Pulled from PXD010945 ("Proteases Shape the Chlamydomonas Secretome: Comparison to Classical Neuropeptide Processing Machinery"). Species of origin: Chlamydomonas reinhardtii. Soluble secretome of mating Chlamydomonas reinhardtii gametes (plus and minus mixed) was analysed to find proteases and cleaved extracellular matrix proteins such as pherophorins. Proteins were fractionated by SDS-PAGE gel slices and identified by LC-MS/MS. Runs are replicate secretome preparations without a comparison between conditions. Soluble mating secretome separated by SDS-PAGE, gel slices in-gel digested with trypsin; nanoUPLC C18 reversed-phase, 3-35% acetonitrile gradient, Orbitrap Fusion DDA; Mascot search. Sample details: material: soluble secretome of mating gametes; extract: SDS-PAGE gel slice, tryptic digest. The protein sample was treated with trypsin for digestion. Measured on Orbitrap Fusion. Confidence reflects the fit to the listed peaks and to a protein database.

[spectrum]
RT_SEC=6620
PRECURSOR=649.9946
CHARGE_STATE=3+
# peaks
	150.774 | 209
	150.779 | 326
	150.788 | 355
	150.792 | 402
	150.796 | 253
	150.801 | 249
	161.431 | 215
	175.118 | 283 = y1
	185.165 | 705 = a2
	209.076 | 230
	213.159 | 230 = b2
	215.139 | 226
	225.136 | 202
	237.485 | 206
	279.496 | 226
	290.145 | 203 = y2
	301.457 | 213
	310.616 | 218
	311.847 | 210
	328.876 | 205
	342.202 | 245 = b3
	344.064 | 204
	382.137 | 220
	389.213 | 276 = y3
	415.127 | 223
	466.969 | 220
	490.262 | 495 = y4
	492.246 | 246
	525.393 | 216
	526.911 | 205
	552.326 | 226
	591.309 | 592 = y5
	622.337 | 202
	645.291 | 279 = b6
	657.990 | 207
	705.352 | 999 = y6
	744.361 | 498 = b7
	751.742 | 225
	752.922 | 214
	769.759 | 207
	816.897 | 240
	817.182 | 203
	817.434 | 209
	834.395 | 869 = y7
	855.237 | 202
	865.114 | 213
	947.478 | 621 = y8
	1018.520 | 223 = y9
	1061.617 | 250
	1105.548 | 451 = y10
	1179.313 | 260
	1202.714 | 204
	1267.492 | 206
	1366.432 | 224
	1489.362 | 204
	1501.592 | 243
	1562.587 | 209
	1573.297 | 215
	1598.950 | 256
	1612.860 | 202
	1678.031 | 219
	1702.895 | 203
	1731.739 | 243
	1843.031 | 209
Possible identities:
1. VLEGMDVVSALENTTVDR, 99%
Modifications: none | Formula: C81H138N22O31S | Monoisotopic mass: 1946.9619 Da | Precursor mass error: +0.0 ppm | Intensity explained: 38% | Backbone bonds with an ion: 14 of 17 | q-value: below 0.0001 | Order taken from the database: V1-L2, G4-D6